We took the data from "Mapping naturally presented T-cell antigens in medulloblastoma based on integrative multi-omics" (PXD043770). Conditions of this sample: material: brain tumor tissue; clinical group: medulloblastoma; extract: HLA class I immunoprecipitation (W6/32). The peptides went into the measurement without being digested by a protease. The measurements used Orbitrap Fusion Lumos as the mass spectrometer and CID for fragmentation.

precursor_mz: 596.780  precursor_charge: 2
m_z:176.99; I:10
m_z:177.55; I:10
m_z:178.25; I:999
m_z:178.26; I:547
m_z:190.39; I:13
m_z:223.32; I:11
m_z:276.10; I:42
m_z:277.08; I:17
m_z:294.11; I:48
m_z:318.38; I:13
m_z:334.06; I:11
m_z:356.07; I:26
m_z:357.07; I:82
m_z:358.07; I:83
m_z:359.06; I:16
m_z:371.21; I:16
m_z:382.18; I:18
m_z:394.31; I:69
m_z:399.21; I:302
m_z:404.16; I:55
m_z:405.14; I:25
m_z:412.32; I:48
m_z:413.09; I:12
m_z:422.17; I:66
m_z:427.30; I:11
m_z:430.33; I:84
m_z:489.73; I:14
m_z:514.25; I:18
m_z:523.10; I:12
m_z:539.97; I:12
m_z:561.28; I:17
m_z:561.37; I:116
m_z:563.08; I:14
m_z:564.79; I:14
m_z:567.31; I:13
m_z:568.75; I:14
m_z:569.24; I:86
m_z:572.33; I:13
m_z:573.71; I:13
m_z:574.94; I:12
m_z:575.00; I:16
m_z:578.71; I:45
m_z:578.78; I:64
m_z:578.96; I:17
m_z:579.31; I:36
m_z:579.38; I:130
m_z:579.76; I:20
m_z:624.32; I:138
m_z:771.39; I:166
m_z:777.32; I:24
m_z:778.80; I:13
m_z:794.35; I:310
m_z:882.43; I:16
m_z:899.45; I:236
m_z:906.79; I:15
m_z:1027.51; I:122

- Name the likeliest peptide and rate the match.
  RNQPQFQQM(+15.99), almost certain

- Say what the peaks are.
  276.10 y2-H2O, 277.08 y2-NH3, 294.11 y2, 371.21 a3, 382.18 b3-NH3, 399.21 b3, 404.16 y3-H2O, 405.14 y3-NH3, 422.17 y3, 514.25 b8++, 569.24 y4, 624.32 b5, 771.39 b6, 777.32 y6-NH3, 794.35 y6, 882.43 b7-NH3, 899.45 b7, 1027.51 b8